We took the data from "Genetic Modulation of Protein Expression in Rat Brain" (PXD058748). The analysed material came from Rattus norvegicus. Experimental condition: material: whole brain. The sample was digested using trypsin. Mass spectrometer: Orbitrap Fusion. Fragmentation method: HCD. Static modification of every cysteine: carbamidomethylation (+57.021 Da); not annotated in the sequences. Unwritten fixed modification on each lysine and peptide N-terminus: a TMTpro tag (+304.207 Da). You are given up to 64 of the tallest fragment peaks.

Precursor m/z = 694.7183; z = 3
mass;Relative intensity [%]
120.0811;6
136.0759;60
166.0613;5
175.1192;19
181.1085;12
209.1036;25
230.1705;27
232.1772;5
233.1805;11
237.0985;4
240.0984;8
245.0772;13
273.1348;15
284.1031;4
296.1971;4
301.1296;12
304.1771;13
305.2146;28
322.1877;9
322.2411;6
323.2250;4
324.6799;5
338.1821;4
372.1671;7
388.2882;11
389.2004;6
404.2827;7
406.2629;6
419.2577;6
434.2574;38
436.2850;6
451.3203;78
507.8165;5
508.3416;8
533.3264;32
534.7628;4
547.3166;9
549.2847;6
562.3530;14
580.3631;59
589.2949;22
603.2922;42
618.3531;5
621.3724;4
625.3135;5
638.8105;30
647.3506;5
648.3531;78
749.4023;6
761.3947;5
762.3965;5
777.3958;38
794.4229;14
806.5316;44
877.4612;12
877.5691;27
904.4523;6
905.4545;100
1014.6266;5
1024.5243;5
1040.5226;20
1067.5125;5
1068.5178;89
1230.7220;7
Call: EVDEQYHALLEK (confidence 99%)
Modified residues: only the fixed ones; Elemental formula: C81[13C]14H150N18[15N]4O29; Calculated mass: 2081.1290 Da; Mass error: +1.9 ppm; Intensity explained: 77%; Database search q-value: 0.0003; Source protein: Similar to paraneoplastic antigen (Predicted) (Cdr2l, A6HKM0); Organism: Rattus norvegicus; Residues the ladder does not order: none
Assigned peaks:
  451.3203 y1
  580.3631 y2
  806.5316 y4
  877.5691 y5
  1014.6266 y6
  507.8165 y6²⁺
  434.2574 b1
  533.3264 b2
  648.3531 b3
  777.3958 b4
  905.4545 b5
  1068.5178 b6
  603.2922 b7²⁺
  638.8105 b8²⁺
  562.3530 y2-H2O
  406.2629 a1
  749.4023 a4
  877.4612 a5
  1040.5226 a6
  181.1085 internal HA-CO
  209.1036 internal HA
  245.0772 internal DE
  273.1348 internal YH-CO
  301.1296 internal YH
  322.1877 internal HAL
  372.1671 internal YHA
  136.0759 Imm-Y
  305.2146 cleaved tag